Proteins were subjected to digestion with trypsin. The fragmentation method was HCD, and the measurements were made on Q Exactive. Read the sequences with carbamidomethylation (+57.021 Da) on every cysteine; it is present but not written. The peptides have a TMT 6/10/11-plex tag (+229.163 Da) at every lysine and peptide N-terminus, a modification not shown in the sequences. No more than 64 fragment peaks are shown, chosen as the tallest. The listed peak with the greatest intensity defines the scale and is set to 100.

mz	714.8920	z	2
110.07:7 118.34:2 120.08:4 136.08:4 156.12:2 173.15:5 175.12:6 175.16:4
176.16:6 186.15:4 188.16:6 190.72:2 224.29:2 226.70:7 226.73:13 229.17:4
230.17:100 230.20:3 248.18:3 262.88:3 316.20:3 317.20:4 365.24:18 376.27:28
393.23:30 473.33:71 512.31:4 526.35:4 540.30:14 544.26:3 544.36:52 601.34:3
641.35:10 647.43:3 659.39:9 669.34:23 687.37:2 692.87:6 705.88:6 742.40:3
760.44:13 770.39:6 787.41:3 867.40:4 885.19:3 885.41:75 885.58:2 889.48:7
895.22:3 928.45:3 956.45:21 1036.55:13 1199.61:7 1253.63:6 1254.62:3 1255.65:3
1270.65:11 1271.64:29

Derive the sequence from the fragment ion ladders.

The precursor's neutral mass is 1427.769 Da, given m/z 714.8920 and charge 2+.

y fragments, read from the C-terminus, starting with one water and one proton (19.018):
y1 376.27: +357.25 = K(+229.16)
y2 473.33: +97.06 = P
y3 544.36: +71.03 = A
y4 659.39: +115.03 = D
y5 760.44: +101.05 = T
y6 889.48: +129.04 = E
y7 1036.55: +147.07 = F
Last y ion to MH+: 392.23 = Y with the terminal +229.16

The b ladder begins at 1.007 (a proton) and is read from the N-terminus:
b1 393.23: +392.22 = Y with the terminal +229.16
b2 540.30: +147.07 = F
b3 669.34: +129.04 = E
b4 770.39: +101.05 = T
b5 885.41: +115.02 = D
b6 956.45: +71.04 = A
MH+ less water exceeds the last b ion by 454.32, corresponding to a gap consistent with K(+229.16) + P

Match = YFETDAPK, mass (calc.) = 1427.770 Da.

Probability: 0.99
Annotation: 120.08: imm(F), 136.08: imm(Y), 230.17: tag ion, 365.24: a1, 376.27: y1, 393.23: b1, 473.33: y2, 512.31: a2, 526.35: y3-H2O, 540.30: b2, 544.36: y3, 641.35: a3, 659.39: y4, 669.34: b3, 705.88: precursor-H2O++, 742.40: a4, 760.44: y5, 770.39: b4, 867.40: b5-H2O, 885.41: b5, 889.48: y6, 928.45: a6, 956.45: b6, 1036.55: y7